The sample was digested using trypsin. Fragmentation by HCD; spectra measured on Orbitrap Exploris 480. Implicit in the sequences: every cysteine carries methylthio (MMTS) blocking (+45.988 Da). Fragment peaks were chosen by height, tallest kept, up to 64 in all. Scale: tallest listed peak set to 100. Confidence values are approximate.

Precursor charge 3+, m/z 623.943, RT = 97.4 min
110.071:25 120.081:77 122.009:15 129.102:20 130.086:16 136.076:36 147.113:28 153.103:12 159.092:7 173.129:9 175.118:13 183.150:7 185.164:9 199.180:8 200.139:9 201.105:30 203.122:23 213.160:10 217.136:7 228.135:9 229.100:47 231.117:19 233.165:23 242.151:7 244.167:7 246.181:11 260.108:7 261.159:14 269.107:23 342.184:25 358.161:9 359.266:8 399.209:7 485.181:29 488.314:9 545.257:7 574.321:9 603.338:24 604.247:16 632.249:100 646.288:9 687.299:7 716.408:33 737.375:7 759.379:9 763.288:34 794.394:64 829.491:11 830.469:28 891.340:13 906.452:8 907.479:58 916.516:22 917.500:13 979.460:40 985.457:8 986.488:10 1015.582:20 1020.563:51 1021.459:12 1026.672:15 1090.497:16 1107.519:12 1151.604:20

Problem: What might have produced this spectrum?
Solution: HMSEFMQCNLDELVK
Chance of being right: 0.99

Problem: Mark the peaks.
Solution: 110.071 imm. H, 120.081 imm. F, 129.102 y1-H2O, 130.086 y1-NH3, 147.113 y1, 185.164 int LV-CO, 200.139 int NL-CO, 213.160 int LV, 228.135 int NL, 246.181 y2, 260.108 int MQ, 269.107 b2, 358.161 int LDE, 359.266 y3, 485.181 b4, 488.314 y4, 545.257 y9-H2O(2+), 603.338 y5, 632.249 b5, 763.288 b6, 830.469 y7, 979.460 y8, 1090.497 y9-NH3, 1107.519 y9

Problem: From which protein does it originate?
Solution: Proteasome subunit alpha type-1 (Psma1, P18420), residues 175 to 189.